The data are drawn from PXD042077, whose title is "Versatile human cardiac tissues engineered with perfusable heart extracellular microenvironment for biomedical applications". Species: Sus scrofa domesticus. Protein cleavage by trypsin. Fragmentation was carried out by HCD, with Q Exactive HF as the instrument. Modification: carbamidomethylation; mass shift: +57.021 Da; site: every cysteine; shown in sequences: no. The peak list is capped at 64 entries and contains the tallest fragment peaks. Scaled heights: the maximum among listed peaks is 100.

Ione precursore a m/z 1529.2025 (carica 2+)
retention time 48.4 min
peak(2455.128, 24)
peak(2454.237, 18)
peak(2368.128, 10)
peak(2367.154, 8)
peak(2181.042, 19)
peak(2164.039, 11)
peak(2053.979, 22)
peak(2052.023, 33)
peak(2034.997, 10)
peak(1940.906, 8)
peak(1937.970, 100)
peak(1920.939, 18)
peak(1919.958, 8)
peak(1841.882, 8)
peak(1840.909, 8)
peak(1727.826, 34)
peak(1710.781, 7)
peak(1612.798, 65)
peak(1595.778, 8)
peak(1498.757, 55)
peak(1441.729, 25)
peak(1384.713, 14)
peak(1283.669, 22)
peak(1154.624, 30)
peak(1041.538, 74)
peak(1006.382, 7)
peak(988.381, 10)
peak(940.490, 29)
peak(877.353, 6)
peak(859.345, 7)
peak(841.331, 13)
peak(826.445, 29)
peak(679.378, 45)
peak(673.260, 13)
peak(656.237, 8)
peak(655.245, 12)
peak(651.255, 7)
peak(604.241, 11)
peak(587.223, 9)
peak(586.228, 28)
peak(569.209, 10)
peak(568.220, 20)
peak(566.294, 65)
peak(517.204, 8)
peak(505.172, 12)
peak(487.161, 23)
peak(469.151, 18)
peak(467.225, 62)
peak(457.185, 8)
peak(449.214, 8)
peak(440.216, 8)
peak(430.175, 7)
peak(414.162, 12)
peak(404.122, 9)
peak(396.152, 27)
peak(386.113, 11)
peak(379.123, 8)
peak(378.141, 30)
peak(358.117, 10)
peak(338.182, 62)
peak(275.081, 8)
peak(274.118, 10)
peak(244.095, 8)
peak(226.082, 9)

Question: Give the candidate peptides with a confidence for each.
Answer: ENCTVSWENPLDNGGTEITNFIVEYR
Probability correct: 99%
Not ruled out: none found

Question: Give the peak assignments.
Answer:
338.182 → y2
467.225 → y3
566.294 → y4
679.378 → y5
826.445 → y6
940.490 → y7
1041.538 → y8
1154.624 → y9
1283.669 → y10
1384.713 → y11
1441.729 → y12
1498.757 → y13
1612.798 → y14
1727.826 → y15
1840.909 → y16
1937.970 → y17
2052.023 → y18
2181.042 → y19
244.095 → b2
404.122 → b3
505.172 → b4
604.241 → b5
877.353 → b7
449.214 → y3-H2O
1595.778 → y14-NH3
1919.958 → y17-H2O
1920.939 → y17-NH3
2034.997 → y18-NH3
2164.039 → y19-NH3
226.082 → b2-H2O
386.113 → b3-H2O
487.161 → b4-H2O
586.228 → b5-H2O
673.260 → b6-H2O
859.345 → b7-H2O
988.381 → b8-H2O
274.118 → int(SW)
275.081 → int(NC)
430.175 → int(WEN)
440.216 → int(NPLD)
517.204 → int(SWEN)